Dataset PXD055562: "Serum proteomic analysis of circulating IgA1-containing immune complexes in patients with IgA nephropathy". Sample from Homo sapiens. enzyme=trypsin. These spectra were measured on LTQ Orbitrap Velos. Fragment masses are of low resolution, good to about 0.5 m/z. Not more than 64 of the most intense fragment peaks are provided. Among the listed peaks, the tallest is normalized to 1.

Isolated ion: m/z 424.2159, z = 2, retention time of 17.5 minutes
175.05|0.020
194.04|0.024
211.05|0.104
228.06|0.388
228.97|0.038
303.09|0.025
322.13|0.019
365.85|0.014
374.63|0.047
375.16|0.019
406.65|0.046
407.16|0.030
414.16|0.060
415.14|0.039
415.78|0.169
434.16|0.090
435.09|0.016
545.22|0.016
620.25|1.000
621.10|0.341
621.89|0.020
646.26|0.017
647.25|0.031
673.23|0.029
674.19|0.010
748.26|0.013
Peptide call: PESKGSSR (prob. 25%)
Labelled peaks: 175.05 y1, 414.16 a4, 673.23 b7, 674.19 b7 iso1